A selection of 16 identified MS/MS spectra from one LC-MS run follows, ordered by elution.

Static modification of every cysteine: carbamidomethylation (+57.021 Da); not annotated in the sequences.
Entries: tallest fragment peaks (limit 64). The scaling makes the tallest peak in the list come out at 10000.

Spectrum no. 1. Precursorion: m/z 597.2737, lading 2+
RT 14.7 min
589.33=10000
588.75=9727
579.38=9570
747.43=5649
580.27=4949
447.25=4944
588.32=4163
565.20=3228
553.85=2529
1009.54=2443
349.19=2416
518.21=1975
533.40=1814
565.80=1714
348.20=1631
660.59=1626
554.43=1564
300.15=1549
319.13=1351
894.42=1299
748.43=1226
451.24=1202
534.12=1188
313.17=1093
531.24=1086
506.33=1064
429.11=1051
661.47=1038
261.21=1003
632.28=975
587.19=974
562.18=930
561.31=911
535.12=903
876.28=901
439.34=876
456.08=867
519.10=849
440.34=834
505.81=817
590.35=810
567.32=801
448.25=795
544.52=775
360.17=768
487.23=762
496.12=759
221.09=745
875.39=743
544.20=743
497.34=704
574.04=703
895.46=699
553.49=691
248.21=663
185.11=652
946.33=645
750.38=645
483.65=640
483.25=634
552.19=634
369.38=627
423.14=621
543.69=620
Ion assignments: 248.21 -> y2 +TK; 319.13 -> y3 +A; 518.21 -> y6 +AGA; 589.33 -> y7 +A; 660.59 -> y8 +A; 747.43 -> y9 +S; 894.42 -> y10 +M[Oxidation]; 1009.54 -> y11 +D; 553.85 -> y12++ +P; 185.11 -> b2 +SP; 300.15 -> b3 +D; 534.12 -> b5 +M[Oxidation]S; 875.39 -> b10; 946.33 -> b11 +A; 429.11 -> b4-H2O; 587.19 -> b6-H2O; 506.33 -> a5; 447.25 -> y5 or b4; 588.75 -> p-H2O++; 519.10 -> y6 isotope; 590.35 -> y7 isotope; 748.43 -> y9 isotope; 895.46 -> y10 isotope
Candidates, best first:
1. SPDM[Oxidation]SAAAGAATK 99%
Molecular formula: C47H80N14O20S; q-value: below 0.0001

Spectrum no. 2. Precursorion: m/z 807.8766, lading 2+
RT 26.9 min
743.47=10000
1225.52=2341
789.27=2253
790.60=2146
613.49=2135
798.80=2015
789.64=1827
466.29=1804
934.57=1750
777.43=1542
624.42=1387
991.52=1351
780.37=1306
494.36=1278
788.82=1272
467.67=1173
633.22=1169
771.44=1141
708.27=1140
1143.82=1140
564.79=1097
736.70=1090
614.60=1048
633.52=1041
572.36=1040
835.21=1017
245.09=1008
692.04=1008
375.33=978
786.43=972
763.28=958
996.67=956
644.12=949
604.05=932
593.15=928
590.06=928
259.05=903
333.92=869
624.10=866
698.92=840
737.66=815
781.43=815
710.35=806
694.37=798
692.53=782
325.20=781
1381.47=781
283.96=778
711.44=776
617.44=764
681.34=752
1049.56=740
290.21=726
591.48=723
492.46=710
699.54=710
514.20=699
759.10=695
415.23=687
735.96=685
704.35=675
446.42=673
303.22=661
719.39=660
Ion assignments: 633.22 -> y6; 835.21 -> y8 +SD; 934.57 -> y9 +V; 467.67 -> y9++; 991.52 -> y10 +G; 564.79 -> y11++ +H; 1225.52 -> y12 +P; 613.49 -> y12++; 303.22 -> b3 +AAC; 624.42 -> b6 +SPH; 681.34 -> b7 +G; 780.37 -> b8 +V; 1381.47 -> b14; 798.80 -> p-H2O++; 781.43 -> b8 isotope
Candidates, best first:
1. AACSPHGVSDANTLSK 99%
Molecular formula: C65H107N21O25S; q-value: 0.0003

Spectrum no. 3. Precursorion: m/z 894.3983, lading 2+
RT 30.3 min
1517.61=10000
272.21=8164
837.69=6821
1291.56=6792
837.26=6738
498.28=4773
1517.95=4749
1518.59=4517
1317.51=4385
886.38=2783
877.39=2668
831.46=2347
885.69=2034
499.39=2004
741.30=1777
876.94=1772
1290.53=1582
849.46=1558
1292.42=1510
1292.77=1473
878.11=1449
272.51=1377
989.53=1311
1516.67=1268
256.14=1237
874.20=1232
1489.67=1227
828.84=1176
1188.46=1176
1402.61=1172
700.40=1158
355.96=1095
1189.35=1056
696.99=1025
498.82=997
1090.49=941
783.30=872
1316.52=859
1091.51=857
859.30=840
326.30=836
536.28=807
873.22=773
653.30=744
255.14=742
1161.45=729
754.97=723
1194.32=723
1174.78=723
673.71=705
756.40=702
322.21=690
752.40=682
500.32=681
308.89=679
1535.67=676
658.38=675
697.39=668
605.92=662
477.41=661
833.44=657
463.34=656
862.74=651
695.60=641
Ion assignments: 498.28 -> y4; 1188.46 -> y11; 1316.52 -> y12 +Q; 837.26 -> y15++ +RAE; 1161.45 -> b11; 1290.53 -> b12 +E; 697.39 -> y6-NH3; 536.28 -> y10-H2O++; 326.30 -> b3-NH3; 783.30 -> b7-NH3; 272.21 -> y2 or b2; 1516.67 -> y14 or b14; 885.69 -> p-H2O++; 1189.35 -> y11 isotope
Candidates, best first:
1. DRAEQVTGGCSEPEPR 99%
Molecular formula: C70H114N24O29S; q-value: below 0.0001

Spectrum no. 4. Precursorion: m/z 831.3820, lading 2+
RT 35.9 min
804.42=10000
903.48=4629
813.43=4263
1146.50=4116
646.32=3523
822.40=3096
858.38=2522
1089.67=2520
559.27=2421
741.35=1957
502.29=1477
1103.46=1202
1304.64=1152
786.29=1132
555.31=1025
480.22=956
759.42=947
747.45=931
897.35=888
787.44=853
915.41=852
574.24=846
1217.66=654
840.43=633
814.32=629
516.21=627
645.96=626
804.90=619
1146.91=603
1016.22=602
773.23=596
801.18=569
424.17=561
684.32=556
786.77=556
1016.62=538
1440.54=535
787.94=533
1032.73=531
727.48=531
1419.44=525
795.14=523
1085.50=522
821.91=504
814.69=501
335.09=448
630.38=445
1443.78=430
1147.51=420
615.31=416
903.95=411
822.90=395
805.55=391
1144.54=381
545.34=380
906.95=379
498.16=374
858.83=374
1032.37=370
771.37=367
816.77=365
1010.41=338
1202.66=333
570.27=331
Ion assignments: 502.29 -> y5; 559.27 -> y6 +G; 646.32 -> y7 +S; 747.45 -> y8 +T; 804.42 -> y9 +G; 903.48 -> y10 +V; 1089.67 -> y12 +GE; 1146.50 -> y13 +G; 574.24 -> y13++; 1217.66 -> y14 +A; 1304.64 -> y15 +S; 516.21 -> b5; 630.38 -> b7 +GG; 759.42 -> b8 +E; 858.38 -> b9 +V; 915.41 -> b10 +G; 1016.62 -> b11 +T; 1103.46 -> b12 +S; 498.16 -> b5-H2O; 555.31 -> b6-H2O; 741.35 -> b8-H2O; 840.43 -> b9-H2O; 897.35 -> b10-H2O; 1085.50 -> b12-H2O; 822.40 -> p-H2O++
Candidates, best first:
1. ELDSAGGEVGTSGPNSGK 99%
Molecular formula: C66H108N20O30; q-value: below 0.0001

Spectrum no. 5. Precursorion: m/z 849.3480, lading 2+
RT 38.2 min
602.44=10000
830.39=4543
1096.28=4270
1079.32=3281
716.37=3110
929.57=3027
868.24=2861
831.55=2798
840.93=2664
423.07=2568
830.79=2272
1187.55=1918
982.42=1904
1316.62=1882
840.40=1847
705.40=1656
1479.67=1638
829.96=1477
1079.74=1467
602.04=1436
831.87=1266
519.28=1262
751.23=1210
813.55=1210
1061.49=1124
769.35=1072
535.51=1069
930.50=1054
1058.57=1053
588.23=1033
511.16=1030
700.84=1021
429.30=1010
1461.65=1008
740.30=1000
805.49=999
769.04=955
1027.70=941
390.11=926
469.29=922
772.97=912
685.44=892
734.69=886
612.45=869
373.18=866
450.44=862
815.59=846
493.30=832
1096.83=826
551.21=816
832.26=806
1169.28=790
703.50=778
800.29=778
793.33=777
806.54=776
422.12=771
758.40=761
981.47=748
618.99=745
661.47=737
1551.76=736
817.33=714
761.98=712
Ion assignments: 390.11 -> y3 +NEK; 602.44 -> y5 +PD; 716.37 -> y6 +N; 830.39 -> y7 +N; 929.57 -> y8 +V; 1058.57 -> y9 +E; 1187.55 -> y10 +E; 1316.62 -> y11 +E; 1479.67 -> y12 +Y; 740.30 -> y12++; 511.16 -> b4; 769.35 -> b6 +EE; 868.24 -> b7 +V; 982.42 -> b8 +N; 1096.28 -> b9 +N; 1551.76 -> b13; 373.18 -> y3-NH3; 1461.65 -> y12-H2O; 493.30 -> b4-H2O; 751.23 -> b6-H2O; 1079.32 -> b9-NH3; 840.40 -> p-H2O++; 930.50 -> y8 isotope
Candidates, best first:
1. AM[Oxidation]YEEEVNNPDNEK 99%
Molecular formula: C69H104N18O30S; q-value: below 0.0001

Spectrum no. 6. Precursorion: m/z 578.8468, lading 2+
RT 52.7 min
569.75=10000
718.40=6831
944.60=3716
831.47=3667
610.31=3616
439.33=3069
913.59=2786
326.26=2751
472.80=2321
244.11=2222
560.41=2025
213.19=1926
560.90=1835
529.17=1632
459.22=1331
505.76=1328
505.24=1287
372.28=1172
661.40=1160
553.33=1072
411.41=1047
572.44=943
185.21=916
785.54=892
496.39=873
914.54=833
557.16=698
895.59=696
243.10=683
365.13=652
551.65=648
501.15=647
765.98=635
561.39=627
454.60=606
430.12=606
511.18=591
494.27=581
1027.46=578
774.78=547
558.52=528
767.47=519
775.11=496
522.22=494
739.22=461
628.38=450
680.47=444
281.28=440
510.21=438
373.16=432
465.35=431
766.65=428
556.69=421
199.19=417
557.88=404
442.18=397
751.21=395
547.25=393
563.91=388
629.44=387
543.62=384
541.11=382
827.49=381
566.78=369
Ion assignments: 244.11 -> y2 +PK; 372.28 -> y3 +Q; 459.22 -> y4 +S; 560.41 -> y5 +T; 661.40 -> y6 +T; 718.40 -> y7 +G; 831.47 -> y8 +I; 944.60 -> y9 +I; 472.80 -> y9++; 213.19 -> b2 +VI; 326.26 -> b3 +I; 439.33 -> b4 +I; 496.39 -> b5 +G; 785.54 -> b8 +TTS; 913.59 -> b9 +Q; 442.18 -> y4-NH3; 680.47 -> b7-H2O; 767.47 -> b8-H2O; 895.59 -> b9-H2O; 185.21 -> a2; 411.41 -> a4; 569.75 -> p-H2O++; 914.54 -> b9 isotope
Candidates, best first:
1. VIIIGTTSQPK 99%
Molecular formula: C52H93N13O16; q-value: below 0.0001

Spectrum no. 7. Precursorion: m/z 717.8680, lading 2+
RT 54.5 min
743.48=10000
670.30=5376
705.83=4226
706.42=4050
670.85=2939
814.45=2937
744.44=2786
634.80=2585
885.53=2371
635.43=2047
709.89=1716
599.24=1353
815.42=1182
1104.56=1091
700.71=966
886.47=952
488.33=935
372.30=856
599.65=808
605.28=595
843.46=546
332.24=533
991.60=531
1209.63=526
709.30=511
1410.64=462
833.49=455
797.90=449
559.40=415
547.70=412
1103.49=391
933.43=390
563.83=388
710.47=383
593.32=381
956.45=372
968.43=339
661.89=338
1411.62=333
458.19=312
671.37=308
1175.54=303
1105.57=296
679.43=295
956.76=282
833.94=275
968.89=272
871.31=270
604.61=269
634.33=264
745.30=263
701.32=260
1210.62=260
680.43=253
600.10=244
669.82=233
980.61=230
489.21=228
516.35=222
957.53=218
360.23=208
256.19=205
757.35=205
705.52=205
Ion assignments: 332.24 -> y3 +ANK; 516.35 -> y5 +AI; 679.43 -> y6 +Y; 593.32 -> b5; 1103.49 -> b9
Candidates, best first:
1. LIDNHYYAIANK 90%
Molecular formula: C66H99N17O19; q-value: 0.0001

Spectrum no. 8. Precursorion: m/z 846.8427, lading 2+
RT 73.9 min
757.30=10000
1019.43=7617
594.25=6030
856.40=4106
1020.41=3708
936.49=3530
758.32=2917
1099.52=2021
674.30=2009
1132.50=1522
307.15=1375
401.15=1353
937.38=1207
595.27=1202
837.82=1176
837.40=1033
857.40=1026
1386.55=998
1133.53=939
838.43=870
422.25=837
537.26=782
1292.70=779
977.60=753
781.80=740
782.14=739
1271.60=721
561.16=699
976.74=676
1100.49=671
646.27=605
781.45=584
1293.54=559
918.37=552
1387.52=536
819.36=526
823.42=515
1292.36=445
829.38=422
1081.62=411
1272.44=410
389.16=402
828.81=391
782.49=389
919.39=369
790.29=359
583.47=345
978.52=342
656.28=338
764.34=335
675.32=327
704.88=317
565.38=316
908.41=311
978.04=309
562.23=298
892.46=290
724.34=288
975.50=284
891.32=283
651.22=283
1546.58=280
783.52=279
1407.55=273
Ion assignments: 307.15 -> y2 +CK; 422.25 -> y3 +D; 537.26 -> y4 +D; 594.25 -> y5 +G; 757.30 -> y6 +Y; 856.40 -> y7 +V; 1019.43 -> y8 +Y; 1132.50 -> y9 +I; 1292.70 -> y10 +C; 1407.55 -> y11 +D; 790.29 -> y13++ +GD; 401.15 -> b4; 561.16 -> b5 +C; 674.30 -> b6 +I; 837.40 -> b7 +Y; 936.49 -> b8 +V; 1099.52 -> b9 +Y; 1271.60 -> b11 +GD; 1386.55 -> b12 +D; 1546.58 -> b13 +C; 656.28 -> b6-H2O; 819.36 -> b7-H2O; 918.37 -> b8-H2O; 1081.62 -> b9-H2O; 646.27 -> a6; 908.41 -> a8; 837.82 -> p-H2O++; 562.23 -> b5 isotope; 595.27 -> y5 isotope; 675.32 -> b6 isotope; 758.32 -> y6 isotope; 857.40 -> y7 isotope; 919.39 -> b8-H2O isotope; 937.38 -> b8 isotope; 1020.41 -> y8 isotope; 1100.49 -> b9 isotope; 1133.53 -> y9 isotope; 1272.44 -> b11 isotope; 1293.54 -> y10 isotope; 1387.52 -> b12 isotope
Candidates, best first:
1. LGDDCIYVYGDDCK 99%
Molecular formula: C71H105N17O27S2; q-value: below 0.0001

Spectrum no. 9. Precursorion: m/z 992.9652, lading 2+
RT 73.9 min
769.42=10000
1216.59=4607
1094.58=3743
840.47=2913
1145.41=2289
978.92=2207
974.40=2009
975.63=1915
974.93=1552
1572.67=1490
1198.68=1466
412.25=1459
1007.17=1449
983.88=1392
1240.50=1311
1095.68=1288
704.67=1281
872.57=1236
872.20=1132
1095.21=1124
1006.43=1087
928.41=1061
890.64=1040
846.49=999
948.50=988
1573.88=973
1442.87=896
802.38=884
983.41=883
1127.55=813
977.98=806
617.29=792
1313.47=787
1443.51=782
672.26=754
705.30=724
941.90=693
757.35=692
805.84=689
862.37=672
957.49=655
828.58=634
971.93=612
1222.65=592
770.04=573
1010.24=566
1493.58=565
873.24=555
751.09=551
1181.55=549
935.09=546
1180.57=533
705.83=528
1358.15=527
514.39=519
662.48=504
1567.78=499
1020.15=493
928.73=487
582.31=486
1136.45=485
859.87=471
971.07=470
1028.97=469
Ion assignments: 672.26 -> y6; 769.42 -> y7 +P; 840.47 -> y8 +A; 1240.50 -> y12; 1145.41 -> b12; 1216.59 -> b13 +A; 1313.47 -> b14 +P; 1222.65 -> y12-H2O; 1567.78 -> y16-NH3; 957.49 -> b10-H2O; 1127.55 -> b12-H2O; 1198.68 -> b13-H2O; 983.88 -> p-H2O++
Candidates, best first:
1. DADVTGSVDDAVAPPEAEVK 90%
Molecular formula: C83H133N21O35; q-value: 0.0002

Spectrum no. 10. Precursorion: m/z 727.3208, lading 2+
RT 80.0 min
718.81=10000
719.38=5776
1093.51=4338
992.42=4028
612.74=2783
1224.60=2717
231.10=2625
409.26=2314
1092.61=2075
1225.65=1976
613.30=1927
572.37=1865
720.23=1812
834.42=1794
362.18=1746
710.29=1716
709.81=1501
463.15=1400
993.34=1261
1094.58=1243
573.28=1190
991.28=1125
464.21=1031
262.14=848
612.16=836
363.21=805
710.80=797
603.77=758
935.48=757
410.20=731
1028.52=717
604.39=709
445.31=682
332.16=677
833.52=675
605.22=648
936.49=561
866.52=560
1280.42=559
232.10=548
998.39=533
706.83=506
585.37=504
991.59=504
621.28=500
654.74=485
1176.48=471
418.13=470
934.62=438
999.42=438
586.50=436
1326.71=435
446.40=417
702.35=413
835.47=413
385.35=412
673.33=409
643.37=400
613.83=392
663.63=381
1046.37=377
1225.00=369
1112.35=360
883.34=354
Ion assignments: 262.14 -> y2 +SR; 409.26 -> y3 +F; 572.37 -> y4 +Y; 719.38 -> y5 +F; 833.52 -> y6 +N; 991.59 -> y8 +GT; 1092.61 -> y9 +T; 612.74 -> y10++ +M; 231.10 -> b2 +TE; 362.18 -> b3 +M; 463.15 -> b4 +T; 621.28 -> b6 +GT; 702.35 -> y5-NH3; 445.31 -> b4-H2O; 1028.52 -> b9-NH3; 718.81 -> p-H2O++; 410.20 -> y3 isotope; 720.23 -> y5 isotope
Candidates, best first:
1. TEMTGTNFYFSR 99%
Molecular formula: C64H92N16O21S; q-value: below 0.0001

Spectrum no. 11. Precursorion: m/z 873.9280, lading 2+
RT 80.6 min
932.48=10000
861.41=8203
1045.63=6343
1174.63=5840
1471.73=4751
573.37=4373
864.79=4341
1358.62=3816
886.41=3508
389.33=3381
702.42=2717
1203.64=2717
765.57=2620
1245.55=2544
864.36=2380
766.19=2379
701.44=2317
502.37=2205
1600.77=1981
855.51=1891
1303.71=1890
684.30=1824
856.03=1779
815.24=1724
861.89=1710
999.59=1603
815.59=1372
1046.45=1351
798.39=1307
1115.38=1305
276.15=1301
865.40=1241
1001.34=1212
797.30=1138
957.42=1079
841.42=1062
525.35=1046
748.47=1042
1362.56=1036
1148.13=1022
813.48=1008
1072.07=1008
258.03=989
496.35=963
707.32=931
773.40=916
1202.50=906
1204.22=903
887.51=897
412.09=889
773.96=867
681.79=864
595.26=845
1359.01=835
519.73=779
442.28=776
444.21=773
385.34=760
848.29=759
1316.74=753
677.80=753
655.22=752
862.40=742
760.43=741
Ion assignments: 276.15 -> y2 +EK; 389.33 -> y3 +I; 502.37 -> y4 +L; 573.37 -> y5 +A; 701.44 -> y6 +Q; 861.41 -> y7 +C; 932.48 -> y8 +A; 1045.63 -> y9 +L; 1174.63 -> y10 +E; 1303.71 -> y11 +E; 773.96 -> y13++ +DQ; 444.21 -> b4; 702.42 -> b6 +EE; 886.41 -> b8 +LA; 1245.55 -> b11 +CQA; 1358.62 -> b12 +L; 1471.73 -> b13 +I; 1600.77 -> b14 +E; 684.30 -> b6-H2O; 797.30 -> b7-H2O; 798.39 -> b7-NH3; 864.79 -> p-H2O++; 887.51 -> b8 isotope
Candidates, best first:
1. LSDQEELACQALIEK 99%
Molecular formula: C73H123N19O28S; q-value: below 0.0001

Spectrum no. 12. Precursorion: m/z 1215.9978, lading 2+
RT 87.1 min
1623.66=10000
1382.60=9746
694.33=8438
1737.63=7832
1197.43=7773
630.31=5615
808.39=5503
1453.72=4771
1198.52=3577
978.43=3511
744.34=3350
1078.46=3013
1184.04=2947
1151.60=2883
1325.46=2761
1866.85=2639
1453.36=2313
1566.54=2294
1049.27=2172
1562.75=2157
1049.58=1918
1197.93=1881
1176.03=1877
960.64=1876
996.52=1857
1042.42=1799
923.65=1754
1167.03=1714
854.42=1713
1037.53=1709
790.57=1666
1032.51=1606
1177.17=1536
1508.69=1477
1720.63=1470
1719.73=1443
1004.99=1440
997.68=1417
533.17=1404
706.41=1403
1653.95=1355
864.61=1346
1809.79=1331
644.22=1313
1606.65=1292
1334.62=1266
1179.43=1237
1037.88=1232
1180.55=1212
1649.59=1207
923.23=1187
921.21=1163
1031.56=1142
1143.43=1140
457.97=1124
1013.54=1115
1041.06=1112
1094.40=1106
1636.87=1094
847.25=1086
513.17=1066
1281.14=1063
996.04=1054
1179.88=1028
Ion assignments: 694.33 -> y6; 923.65 -> y8 +DN; 1037.53 -> y9 +N; 1197.43 -> y10 +C; 1325.46 -> y11 +Q; 1382.60 -> y12 +G; 1453.72 -> y13 +A; 1566.54 -> y14 +L; 1809.79 -> y16 +WG; 1866.85 -> y17 +G; 1078.46 -> y19++ +CE; 978.43 -> b8; 1049.27 -> b9 +A; 1508.69 -> b13; 1737.63 -> b15 +DN; 1179.43 -> y10-H2O; 847.25 -> b7-H2O; 1031.56 -> b9-H2O; 1032.51 -> b9-NH3; 1719.73 -> b15-H2O; 808.39 -> y7 or b6; 1606.65 -> b14-NH3 or y15-NH3; 1623.66 -> y15 or b14
Candidates, best first:
1. FQCEGWGLAGQCNDNPGFM[Oxidation]AR 99%
Molecular formula: C102H147N31O33S3; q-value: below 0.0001

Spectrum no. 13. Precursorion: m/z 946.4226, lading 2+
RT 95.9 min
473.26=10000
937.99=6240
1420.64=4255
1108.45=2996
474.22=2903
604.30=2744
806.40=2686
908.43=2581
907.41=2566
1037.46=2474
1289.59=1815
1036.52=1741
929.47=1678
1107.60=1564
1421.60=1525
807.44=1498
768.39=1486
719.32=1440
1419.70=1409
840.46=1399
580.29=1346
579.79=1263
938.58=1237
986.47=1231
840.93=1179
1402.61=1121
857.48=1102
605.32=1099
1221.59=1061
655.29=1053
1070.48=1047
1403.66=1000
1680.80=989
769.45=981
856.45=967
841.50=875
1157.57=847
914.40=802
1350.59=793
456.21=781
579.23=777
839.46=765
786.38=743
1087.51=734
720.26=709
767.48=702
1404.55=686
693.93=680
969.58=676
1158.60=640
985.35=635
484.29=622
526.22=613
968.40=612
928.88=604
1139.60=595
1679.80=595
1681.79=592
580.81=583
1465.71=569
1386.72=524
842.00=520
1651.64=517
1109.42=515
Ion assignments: 473.26 -> y4; 604.30 -> y5 +M; 719.32 -> y6 +D; 806.40 -> y7 +S; 907.41 -> y8 +T; 1036.52 -> y9 +E; 1107.60 -> y10 +A; 856.45 -> b7; 985.35 -> b8 +E; 1419.70 -> b12; 456.21 -> y4-NH3; 526.22 -> b4-NH3; 655.29 -> b5-NH3; 767.48 -> b6-H2O; 768.39 -> b6-NH3; 839.46 -> b7-NH3; 968.40 -> b8-NH3; 1402.61 -> b12-NH3; 474.22 -> y4 isotope; 605.32 -> y5 isotope; 720.26 -> y6 isotope; 807.44 -> y7 isotope; 1403.66 -> b12-NH3 isotope
Candidates, best first:
1. QLWDELAETSDMPSNR 90%
Molecular formula: C79H122N22O30S; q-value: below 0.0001

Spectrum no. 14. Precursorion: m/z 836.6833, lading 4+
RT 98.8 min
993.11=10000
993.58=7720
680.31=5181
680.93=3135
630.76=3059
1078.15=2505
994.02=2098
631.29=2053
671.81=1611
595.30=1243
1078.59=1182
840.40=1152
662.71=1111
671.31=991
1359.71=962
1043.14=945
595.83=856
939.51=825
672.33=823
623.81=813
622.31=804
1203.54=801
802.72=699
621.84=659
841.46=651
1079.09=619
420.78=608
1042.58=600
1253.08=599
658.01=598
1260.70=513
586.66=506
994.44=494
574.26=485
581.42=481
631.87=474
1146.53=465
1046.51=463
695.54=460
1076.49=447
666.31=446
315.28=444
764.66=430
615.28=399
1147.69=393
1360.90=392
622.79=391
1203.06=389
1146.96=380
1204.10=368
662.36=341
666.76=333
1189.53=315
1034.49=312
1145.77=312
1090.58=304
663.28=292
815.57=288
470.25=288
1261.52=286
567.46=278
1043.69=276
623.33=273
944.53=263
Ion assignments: 315.28 -> y3 +PAK; 672.33 -> y6 +DEL; 840.40 -> y8 +PA; 420.78 -> y8++; 939.51 -> y9 +V; 470.25 -> y9++; 944.53 -> y18++; 993.11 -> y19++ +P; 662.71 -> y19+++; 1042.58 -> y20++ +V; 1078.15 -> y21++ +A; 662.36 -> b7; 1076.49 -> b12; 1189.53 -> b13 +L; 595.30 -> b13++; 1260.70 -> b14 +A; 630.76 -> b14++; 1359.71 -> b15 +V; 680.31 -> b15++; 1146.53 -> b24++; 1203.54 -> b25++ +I; 671.31 -> b15-H2O++; 841.46 -> y8 isotope; 1261.52 -> b14 isotope; 1360.90 -> b15 isotope
Candidates, best first:
1. GILSGHPDAGNGLAVPDGGEHINLIVPADELPAK 90%
Molecular formula: C147H235N41O48; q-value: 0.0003

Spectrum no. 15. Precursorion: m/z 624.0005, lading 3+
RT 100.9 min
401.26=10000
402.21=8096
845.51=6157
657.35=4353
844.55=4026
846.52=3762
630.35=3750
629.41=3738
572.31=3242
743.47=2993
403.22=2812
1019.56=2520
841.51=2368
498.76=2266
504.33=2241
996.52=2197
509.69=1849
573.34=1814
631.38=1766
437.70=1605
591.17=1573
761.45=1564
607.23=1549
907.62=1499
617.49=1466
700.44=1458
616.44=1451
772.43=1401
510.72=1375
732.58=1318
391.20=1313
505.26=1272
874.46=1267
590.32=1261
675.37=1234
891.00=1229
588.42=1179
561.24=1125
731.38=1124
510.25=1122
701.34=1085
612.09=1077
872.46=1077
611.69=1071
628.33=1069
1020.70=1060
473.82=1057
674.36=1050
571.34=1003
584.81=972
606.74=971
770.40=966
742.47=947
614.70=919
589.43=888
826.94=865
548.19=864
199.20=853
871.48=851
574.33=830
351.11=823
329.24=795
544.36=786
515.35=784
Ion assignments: 996.52 -> y9; 498.76 -> y9++; 612.09 -> y11++ +LL; 841.51 -> y15++; 761.45 -> b7; 874.46 -> b8 +L; 437.70 -> b8++; 770.40 -> b14++; 826.94 -> b15++ +L; 891.00 -> b16++ +Q; 510.25 -> y5-NH3; 630.35 -> b6-H2O; 743.47 -> b7-H2O; 631.38 -> b6-H2O isotope
Candidates, best first:
1. STPSFQLLPDKEPVLQA 90%
Molecular formula: C85H136N20O27; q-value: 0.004

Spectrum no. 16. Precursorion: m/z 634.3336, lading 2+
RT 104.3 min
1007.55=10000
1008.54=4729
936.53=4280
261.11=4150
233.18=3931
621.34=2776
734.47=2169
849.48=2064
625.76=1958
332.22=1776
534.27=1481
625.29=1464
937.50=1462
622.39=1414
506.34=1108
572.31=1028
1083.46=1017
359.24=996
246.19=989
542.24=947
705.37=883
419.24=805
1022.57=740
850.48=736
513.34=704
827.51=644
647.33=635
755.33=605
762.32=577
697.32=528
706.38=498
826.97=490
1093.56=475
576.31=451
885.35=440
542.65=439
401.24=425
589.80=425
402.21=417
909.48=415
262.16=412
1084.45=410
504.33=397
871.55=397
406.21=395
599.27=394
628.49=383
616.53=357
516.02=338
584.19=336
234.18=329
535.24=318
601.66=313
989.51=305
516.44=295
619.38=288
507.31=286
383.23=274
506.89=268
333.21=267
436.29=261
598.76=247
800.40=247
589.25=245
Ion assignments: 246.19 -> y2 +AR; 359.24 -> y3 +L; 506.34 -> y4 +F; 621.34 -> y5 +D; 734.47 -> y6 +I; 849.48 -> y7 +D; 936.53 -> y8 +S; 1007.55 -> y9 +A; 504.33 -> y9++; 261.11 -> b2 +FL; 332.22 -> b3 +A; 419.24 -> b4 +S; 534.27 -> b5 +D; 647.33 -> b6 +I; 762.32 -> b7 +D; 909.48 -> b8 +F; 1022.57 -> b9 +L; 1093.56 -> b10 +A; 989.51 -> y9-H2O; 401.24 -> b4-H2O; 233.18 -> a2; 619.38 -> a6; 625.29 -> p-H2O++; 535.24 -> b5 isotope; 622.39 -> y5 isotope; 850.48 -> y7 isotope; 937.50 -> y8 isotope; 1008.54 -> y9 isotope
Candidates, best first:
1. FLASDIDFLAR 99%
Molecular formula: C59H90N14O17; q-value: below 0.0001

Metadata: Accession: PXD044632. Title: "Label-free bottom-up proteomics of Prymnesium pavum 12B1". Organism: Prymnesium parvum. Sample conditions: strain: 12B1; material: lyophilized cell pellet; extract: tryptic peptides (urea/SDS lysate). Cleavage enzyme: trypsin. The instrument was Orbitrap Fusion, and the fragmentation method was CID. Fragments were measured at unit resolution, so match them within 0.5 m/z.